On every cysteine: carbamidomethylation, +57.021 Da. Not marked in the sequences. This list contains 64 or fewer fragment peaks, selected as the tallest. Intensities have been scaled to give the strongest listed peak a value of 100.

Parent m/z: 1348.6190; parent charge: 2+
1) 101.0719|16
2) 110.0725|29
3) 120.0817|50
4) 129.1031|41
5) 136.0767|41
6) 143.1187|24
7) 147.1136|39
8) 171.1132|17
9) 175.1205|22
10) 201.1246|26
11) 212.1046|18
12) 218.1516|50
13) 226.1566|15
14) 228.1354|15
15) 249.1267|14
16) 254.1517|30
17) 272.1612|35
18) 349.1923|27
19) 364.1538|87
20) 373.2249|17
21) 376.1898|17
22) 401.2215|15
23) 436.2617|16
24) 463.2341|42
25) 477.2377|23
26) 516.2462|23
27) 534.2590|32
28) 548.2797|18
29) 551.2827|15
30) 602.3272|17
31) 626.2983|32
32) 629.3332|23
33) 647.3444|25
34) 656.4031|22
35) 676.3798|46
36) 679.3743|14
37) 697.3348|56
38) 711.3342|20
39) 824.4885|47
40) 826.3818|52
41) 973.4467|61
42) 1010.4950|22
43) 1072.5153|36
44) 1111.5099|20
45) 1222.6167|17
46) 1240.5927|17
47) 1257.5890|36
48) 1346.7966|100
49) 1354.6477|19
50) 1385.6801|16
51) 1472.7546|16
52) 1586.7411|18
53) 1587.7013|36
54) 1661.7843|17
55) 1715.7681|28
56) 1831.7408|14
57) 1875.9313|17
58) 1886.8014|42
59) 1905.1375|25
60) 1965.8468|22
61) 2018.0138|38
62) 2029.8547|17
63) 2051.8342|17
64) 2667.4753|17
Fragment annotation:
| m/z | ion |
|---|---|
| 147.1136 | y1 |
| 218.1516 | y2 |
| 349.1923 | y3 |
| 463.2341 | y4 |
| 626.2983 | y5 |
| 697.3348 | y6 |
| 826.3818 | y7 |
| 973.4467 | y8 |
| 1072.5153 | y9 |
| 1257.5890 | y11 |
| 1586.7411 | y14 |
| 171.1132 | b2 |
| 272.1612 | b3 |
| 534.2590 | b5 |
| 647.3444 | b6 |
| 129.1031 | y1-H2O |
| 201.1246 | y2-NH3 |
| 254.1517 | b3-H2O |
| 401.2215 | b4-H2O |
| 516.2462 | b5-H2O |
| 629.3332 | b6-H2O |
| 143.1187 | a2 |
| 228.1354 | int. QV |
| 364.1538 | int. TFD |
| 376.1898 | int. FDL |
| 477.2377 | int. TFDL |
| 101.0719 | immonium Q |
| 120.0817 | immonium F |
| 136.0767 | immonium Y |
Plausible peptides:
  AVTFDLYGDGASNQGQVFEAYNMAK [very likely]
Molecular formula: C119H174N30O40S
Calculated monoisotopic mass: 2695.2224 Da
Explained intensity: 54%
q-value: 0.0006
Taxon: Candida albicans
Measured neutral mass: 2695.223 Da
Order not shown by the fragments: A1-V2, F4-D5, Y7-A11, S12-Q14, G15-Q16

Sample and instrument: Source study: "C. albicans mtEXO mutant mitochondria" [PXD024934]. Sample source (organism): Candida albicans. Conditions of this sample: material: isolated mitochondria; extract: FASP trypsin digest. The proteins had been digested by trypsin. Data were collected with HCD fragmentation on LTQ Orbitrap Elite.